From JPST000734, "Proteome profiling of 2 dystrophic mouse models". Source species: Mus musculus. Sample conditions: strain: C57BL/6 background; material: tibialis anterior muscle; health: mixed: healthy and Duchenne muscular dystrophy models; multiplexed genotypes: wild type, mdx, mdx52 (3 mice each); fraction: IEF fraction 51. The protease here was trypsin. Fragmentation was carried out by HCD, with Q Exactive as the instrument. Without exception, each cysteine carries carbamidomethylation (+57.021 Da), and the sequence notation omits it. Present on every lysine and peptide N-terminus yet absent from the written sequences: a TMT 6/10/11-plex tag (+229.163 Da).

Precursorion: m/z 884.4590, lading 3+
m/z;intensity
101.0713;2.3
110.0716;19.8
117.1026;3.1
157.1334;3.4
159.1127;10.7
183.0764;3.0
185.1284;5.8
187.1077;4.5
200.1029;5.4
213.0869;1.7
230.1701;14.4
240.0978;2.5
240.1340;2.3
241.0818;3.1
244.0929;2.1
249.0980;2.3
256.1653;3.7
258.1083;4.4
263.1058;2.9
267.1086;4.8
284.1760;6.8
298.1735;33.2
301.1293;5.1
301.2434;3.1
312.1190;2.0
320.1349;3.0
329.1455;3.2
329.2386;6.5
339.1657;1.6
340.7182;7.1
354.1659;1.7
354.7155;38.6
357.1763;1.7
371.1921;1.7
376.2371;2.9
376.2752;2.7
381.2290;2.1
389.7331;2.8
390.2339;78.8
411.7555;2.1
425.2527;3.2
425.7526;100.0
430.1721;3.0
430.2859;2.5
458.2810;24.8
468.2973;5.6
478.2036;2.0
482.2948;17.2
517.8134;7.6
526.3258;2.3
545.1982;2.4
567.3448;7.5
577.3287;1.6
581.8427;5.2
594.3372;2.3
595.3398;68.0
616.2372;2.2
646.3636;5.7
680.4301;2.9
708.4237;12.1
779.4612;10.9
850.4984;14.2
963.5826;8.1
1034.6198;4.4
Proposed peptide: VEHIAALAQELNELDYHEAASV
How sure: 0.90
PTMs: only the fixed ones
Molecular formula: C114[13C]4H184N29[15N]O39
Calculated mass: 2650.3442 Da
Error: +4.2 ppm
Explained intensity: 88%
Protein's organism: Mus musculus
Measured neutral mass: 2650.355 Da
Order not fixed by the main ion series: L11-V22
Ions assigned:
immonium Q: 101.0713
immonium H: 110.0716
internal IA-CO: 157.1334
internal IA: 185.1284
y2-H2O: 187.1077
internal AQ: 200.1029
cleaved tag: 230.1701
internal QE-H2O: 240.0978
internal NE: 244.0929
internal EH-H2O: 249.0980
internal IAA: 256.1653
internal QE: 258.1083
internal EH: 267.1086
b3++: 298.1735
internal YH: 301.1293
a1: 301.2434
internal AQE: 329.1455
b1: 329.2386
internal ELN-H2O: 339.1657
b4++: 354.7155
internal ELN: 357.1763
internal QEL: 371.1921
b5-H2O++: 381.2290
b5++: 390.2339
b6++: 425.7526
internal YHE: 430.1721
a2: 430.2859
b2: 458.2810
b7++: 482.2948
b8++: 517.8134
internal DYHE: 545.1982
a3: 567.3448
b3-H2O: 577.3287
b9++: 581.8427
b3: 595.3398
b10++: 646.3636
a4: 680.4301
b4: 708.4237
b5: 779.4612
b6: 850.4984
b7: 963.5826
b8: 1034.6198